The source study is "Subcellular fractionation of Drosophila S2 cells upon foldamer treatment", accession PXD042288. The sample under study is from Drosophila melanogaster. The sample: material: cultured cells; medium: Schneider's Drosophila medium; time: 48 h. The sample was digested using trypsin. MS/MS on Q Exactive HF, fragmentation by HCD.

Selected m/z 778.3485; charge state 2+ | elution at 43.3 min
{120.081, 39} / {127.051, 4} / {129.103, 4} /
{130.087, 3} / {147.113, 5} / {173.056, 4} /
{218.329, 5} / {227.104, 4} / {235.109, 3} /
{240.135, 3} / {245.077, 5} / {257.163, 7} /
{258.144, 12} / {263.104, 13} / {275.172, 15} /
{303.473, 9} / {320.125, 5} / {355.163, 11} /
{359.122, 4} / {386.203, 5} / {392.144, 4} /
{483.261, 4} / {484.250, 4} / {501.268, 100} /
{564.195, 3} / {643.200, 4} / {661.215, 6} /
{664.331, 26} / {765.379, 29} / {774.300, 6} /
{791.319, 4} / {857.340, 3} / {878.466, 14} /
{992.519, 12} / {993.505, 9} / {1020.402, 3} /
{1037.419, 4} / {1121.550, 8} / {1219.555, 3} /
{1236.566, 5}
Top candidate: GDFDENLTYPEQK
Confidence: 99%
Competing matches: none in contention
Formula: C68H98N16O26 | Protein match: Vacuolar protein sorting-associated protein 29 (Vps29, Q9VPX5) | Location: 61-73 | Taxon: Drosophila melanogaster | Observed mass: 1554.682 Da | Order not shown by the fragments: G1-D2, P10-E11
Matched peaks:
120.081	Imm-F
129.103	y1-18
130.087	y1-17
147.113	y1
173.056	b2
227.104	int(PE)
235.109	int(DF-28)
245.077	int(DE)
257.163	y2-18
258.144	y2-17
263.104	int(DF)
275.172	y2
320.125	b3
355.163	int(PEQ)
359.122	int(DEN)
386.203	y3-18
392.144	int(FDE)
483.261	y4-18
501.268	y4
564.195	b5
661.215	b6-17
664.331	y5
765.379	y6
774.300	b7-17
791.319	b7
878.466	y7
1037.419	b9-18
1121.550	y9
1219.555	y10-17
1236.566	y10